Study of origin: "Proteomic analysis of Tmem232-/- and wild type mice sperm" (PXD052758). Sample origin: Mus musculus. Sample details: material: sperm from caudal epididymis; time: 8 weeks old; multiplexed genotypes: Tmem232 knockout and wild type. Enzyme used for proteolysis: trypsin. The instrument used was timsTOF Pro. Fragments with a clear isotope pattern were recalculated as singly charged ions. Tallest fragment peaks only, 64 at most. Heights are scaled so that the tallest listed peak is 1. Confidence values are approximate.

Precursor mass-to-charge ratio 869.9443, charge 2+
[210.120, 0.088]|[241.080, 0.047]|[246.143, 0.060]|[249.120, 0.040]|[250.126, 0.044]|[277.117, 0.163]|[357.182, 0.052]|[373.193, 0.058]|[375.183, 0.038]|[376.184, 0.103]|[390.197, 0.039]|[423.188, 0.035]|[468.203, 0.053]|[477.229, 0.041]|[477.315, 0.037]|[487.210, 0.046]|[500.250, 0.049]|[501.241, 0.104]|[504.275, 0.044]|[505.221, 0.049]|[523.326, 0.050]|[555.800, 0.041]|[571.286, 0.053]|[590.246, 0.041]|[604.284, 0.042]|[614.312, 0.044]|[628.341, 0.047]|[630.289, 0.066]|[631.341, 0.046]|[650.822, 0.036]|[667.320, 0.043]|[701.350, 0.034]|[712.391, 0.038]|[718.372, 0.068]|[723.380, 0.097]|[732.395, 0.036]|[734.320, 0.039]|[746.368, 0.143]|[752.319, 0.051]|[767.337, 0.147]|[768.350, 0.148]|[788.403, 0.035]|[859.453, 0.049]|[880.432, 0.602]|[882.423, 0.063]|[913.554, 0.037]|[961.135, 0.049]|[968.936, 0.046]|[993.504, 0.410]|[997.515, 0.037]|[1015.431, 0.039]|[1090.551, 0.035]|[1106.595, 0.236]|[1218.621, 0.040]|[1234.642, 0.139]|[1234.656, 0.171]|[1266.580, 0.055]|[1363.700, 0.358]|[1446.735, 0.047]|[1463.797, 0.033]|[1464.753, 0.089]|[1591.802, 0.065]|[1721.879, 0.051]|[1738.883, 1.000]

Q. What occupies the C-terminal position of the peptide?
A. It is arginine (R).

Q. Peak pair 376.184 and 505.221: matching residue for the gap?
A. They sit 129.037 apart, and that matches glutamate (E) (residue mass 129.043).

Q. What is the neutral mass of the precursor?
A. First m/z − 1.00728, then × 2: 1737.874 Da.

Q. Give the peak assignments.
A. 880.432 [y6]; 993.504 [y7]; 1363.700 [y10]; 1106.595 [y8]; 1234.656 [y9]; 277.117 [b2]; 767.337 [y5]; 746.368 [b6]; 501.241 [y3]; 376.184 [b3]; 723.380 [y11-NH3++]; 718.372 [a6]; 630.289 [y4]; 1591.802 [y12]; 505.221 [b4]; 859.453 [b7]; 487.210 [b4-H2O]; 477.229 [a4]; 249.120 [a2]; 477.315 [int. LILH]; 701.350 [b11++]

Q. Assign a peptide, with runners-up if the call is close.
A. FEVEQLILHEYYR (confidence 0.99)

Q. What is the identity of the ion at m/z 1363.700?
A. The peak at m/z 1363.700 is assigned to y10, which represents the last 10 residues (EQLILHEYYR), charge 1+.